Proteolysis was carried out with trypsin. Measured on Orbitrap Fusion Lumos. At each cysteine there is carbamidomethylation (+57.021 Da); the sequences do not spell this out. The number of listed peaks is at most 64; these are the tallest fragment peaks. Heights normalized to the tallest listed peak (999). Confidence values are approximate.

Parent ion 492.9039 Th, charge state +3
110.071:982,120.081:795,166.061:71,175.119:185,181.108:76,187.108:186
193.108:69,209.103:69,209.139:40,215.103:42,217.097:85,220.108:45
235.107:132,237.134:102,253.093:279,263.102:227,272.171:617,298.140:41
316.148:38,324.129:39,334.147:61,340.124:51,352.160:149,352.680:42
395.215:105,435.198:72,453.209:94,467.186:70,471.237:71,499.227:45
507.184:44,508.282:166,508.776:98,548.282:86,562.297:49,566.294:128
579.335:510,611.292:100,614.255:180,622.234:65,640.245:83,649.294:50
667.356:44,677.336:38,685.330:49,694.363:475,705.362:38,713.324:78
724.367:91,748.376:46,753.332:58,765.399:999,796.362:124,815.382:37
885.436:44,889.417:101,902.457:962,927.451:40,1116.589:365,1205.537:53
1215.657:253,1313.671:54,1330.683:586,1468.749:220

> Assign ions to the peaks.
175.119 [y(1) +R]; 272.171 [y(2) +P]; 611.292 [y(5) +SHD]; 724.367 [y(6) +L]; 253.093 [b(2) +HD]; 640.245 [b(5) +WNS]; 753.332 [b(6) +L]; 1205.537 [b(10)]; 622.234 [b(5)-H2O]; 340.124 [int(SHD)]; 453.209 [int(LSHD)]; 110.071 [Imm-H]

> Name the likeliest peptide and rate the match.
HDWNSLLSHDPR
Confidence: confident, 99%
Runners-up: n/a

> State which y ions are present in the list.
y1, y2, y5 and y6.